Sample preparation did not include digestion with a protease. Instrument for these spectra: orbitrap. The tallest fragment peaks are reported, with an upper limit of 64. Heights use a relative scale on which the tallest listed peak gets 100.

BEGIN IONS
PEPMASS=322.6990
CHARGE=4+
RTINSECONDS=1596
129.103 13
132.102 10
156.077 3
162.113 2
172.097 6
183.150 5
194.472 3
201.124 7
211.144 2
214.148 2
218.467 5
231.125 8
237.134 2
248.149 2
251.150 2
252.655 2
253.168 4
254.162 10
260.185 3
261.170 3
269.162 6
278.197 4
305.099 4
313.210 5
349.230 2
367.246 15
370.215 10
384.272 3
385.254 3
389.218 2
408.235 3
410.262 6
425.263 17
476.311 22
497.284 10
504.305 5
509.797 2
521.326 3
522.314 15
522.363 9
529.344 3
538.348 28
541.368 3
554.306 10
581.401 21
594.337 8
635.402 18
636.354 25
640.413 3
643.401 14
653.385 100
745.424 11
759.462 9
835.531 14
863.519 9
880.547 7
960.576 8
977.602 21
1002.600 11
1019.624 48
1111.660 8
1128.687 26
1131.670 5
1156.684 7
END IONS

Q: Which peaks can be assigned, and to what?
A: 132.10 (y1) | 183.15 (int(PL-CO)) | 211.14 (int(PL)) | 218.47 (b5 3+) | 237.13 (b2-NH3) | 251.15 (y2-H2O) | 254.16 (b2) | 261.17 (b4-NH3 2+) | 269.16 (y2) | 367.25 (int(PLR)) | 408.24 (y3-NH3) | 410.26 (b3) | 425.26 (y3) | 497.28 (int(PRKD)) | 504.31 (int(PLRH)) | 594.34 (int(PRKDP)) | 635.40 (y5) | 636.35 (b5-NH3) | 653.39 (b5) | 835.53 (a7) | 863.52 (b7) | 1002.60 (b8-NH3) | 1019.62 (b8) | 1128.69 (a9) | 1131.67 (y9) | 1156.68 (b9)

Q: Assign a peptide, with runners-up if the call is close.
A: RPRKDPLRHL, probability 99%

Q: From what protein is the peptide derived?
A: Zinc phosphodiesterase ELAC protein 2 (ELAC2, Q9BQ52), residues 31 to 40.

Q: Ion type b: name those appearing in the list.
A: b2, b3, b5, b7, b8 and b9.

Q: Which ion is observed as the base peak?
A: m/z 653.385 is identified as b5, representing the first 5 residues (RPRKD), charge 1+.